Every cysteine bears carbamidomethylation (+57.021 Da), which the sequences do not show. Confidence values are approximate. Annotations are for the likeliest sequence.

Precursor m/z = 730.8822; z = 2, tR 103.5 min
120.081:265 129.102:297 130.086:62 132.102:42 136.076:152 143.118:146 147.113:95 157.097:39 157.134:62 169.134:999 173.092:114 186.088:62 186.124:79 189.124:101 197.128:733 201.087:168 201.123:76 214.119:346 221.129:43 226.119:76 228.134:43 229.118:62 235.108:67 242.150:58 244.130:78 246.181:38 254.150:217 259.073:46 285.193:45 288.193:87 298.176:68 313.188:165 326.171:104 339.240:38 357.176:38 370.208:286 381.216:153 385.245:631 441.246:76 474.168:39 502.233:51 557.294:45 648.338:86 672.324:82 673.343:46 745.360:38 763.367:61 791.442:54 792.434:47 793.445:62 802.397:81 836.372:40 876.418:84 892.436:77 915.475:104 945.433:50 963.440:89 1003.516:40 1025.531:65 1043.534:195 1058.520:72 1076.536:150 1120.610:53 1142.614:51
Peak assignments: y1 +I = 132.10 | y2 +G = 189.12 | y3 +V = 288.19 | y4 +P = 385.25 | b2 +AE = 201.09 | b5 +IDK = 557.29 | b6 +D = 672.32 | b8 +GF = 876.42 | b9 +S = 963.44 | b10 +I = 1076.54 | b9-H2O = 945.43 | b10-H2O = 1058.52 | a2 = 173.09 | int PVG = 254.15 | int SIP = 298.18 | imm. F = 120.08
Suggested sequence: AEIDKDGFSIPVGI
ID confidence: firm, 99%
Alternative assignments: none close
Modifications: none
Elemental formula: C66H105N15O22
Calculated mass: 1459.7559 Da
Intensity explained: 28%
Cleavages seen: 9 of 13
Precursor neutral mass: 1459.750 Da
Termini: one end was not made by the enzyme
Order not fixed by the main ion series: A1-E2, I3-K5, G7-F8

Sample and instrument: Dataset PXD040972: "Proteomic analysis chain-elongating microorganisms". Sample details: organism: Clostridium kluyveri-dominated enrichment culture; material: cell pellet; medium: mineral medium. The proteins had been digested by trypsin. MS instrument: Q Exactive | fragmentation: HCD.